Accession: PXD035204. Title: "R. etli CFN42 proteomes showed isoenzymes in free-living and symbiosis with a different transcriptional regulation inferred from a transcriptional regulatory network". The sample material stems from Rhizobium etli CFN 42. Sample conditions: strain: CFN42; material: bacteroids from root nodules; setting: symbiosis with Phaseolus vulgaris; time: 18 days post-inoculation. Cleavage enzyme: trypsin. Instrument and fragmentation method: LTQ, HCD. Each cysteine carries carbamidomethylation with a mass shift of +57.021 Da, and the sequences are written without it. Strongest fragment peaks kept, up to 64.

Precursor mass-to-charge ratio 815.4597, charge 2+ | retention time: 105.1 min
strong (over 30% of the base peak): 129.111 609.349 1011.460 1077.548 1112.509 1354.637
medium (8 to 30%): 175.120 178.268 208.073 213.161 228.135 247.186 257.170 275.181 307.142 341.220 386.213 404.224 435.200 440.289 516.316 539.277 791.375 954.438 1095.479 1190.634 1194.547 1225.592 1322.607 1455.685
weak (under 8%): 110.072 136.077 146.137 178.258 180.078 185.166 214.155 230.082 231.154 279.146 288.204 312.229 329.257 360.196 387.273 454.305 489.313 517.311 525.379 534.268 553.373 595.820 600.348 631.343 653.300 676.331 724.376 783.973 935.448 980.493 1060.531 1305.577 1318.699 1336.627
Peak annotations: 1077.548 -> y10 | 609.349 -> y5 | 213.161 -> b2 | 175.120 -> y1 | 341.220 -> internal LVQ | 539.277 -> y10^2 | 1190.634 -> y11 | 440.289 -> b4 | 185.166 -> a2 | 454.305 -> internal LVQL | 312.229 -> b3 | 980.493 -> y9 | 553.373 -> b5 | 288.204 -> y2 | 1318.699 -> y12 | 595.820 -> y11^2 | 110.072 -> Imm-H | 724.376 -> y6 | 525.379 -> a5
Peptide call: VLVQLPGAQDPSHLR (0.99)
PTMs: none | Molecular formula: C72H120N22O21 | Monoisotopic mass: 1628.8998 Da | Precursor error: +3.1 ppm | Share of listed intensity explained: 31% | Protein's organism: Rhizobium etli | Measured neutral mass: 1628.905 Da | Order taken from the database: V1-L2, G7-Q9, P11-H13